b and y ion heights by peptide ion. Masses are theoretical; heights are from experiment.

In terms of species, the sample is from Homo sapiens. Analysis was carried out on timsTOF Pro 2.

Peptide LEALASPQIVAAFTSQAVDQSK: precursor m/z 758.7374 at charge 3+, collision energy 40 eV
[314.171, 21] [b3] [362.203, 27] [y3] [431.717, 45] [y8 2+] [477.230, 46] [y4] [576.299, 43] [y5] [585.324, 84] [b6] [591.293, 39] [y11 2+] [647.336, 37] [y6]
[682.377, 42] [b7] [775.394, 16] [y7] [810.436, 100] [b8] [845.444, 30] [y16 2+] [862.427, 33] [y8] [923.520, 12] [b9] [963.474, 38] [y9] [1022.588, 27] [b10]
[1093.625, 22] [b11] [1110.543, 38] [y10] [1181.580, 30] [y11] [1252.617, 26] [y12]

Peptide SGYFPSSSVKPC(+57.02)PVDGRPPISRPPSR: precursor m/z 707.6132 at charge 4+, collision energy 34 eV
[308.124, 40] [b3] [456.257, 56] [y4] [610.355, 100] [y11 2+] [667.868, 33] [y12 2+] [765.929, 45] [y14 2+] [894.470, 63] [y16 2+] [958.518, 58] [y17 2+]

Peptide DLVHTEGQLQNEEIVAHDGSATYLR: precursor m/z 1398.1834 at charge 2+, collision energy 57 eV
[451.266, 33] [y3] [465.246, 63] [b4] [566.293, 71] [b5] [695.336, 100] [b6] [752.357, 68] [b7] [767.405, 81] [y7] [880.416, 75] [b8] [993.500, 18] [b9]
[1019.490, 46] [y9] [1364.644, 72] [b12]

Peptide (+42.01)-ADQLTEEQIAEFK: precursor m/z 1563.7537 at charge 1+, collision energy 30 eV
[470.225, 100] [b4] [571.272, 50] [b5] [607.345, 62] [y5] [829.357, 43] [b7] [957.416, 68] [b8] [1070.500, 74] [b9] [1207.620, 29] [y10] [1335.679, 70] [y11]
[1417.648, 38] [b12]

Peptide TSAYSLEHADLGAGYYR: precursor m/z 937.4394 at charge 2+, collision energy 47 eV
[423.187, 84] [b4] [501.246, 100] [y3] [558.267, 45] [y4] [629.304, 54] [y5] [686.326, 51] [y6] [752.346, 62] [b7] [799.410, 79] [y7] [889.405, 35] [b8]
[914.437, 54] [y8] [985.474, 69] [y9] [1075.469, 45] [b10] [1122.533, 83] [y10] [1245.575, 38] [b12] [1251.575, 66] [y11] [1451.691, 40] [y13]

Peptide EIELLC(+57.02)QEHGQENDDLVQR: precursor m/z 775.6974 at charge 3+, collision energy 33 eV
[303.178, 69] [y2] [372.177, 59] [b3] [485.261, 90] [b4] [598.345, 13] [b5] [630.357, 73] [y5] [745.384, 49] [y6] [758.375, 59] [b6] [784.358, 91] [y13 2+]
[859.427, 47] [y7] [864.374, 100] [y14 2+] [886.434, 56] [b7] [920.916, 58] [y15 2+] [977.458, 64] [y16 2+] [988.469, 74] [y8] [1011.957, 47] [b17 2+] [1041.979, 78] [y17 2+]
[1152.535, 66] [b9] [1173.549, 44] [y10] [1310.608, 58] [y11]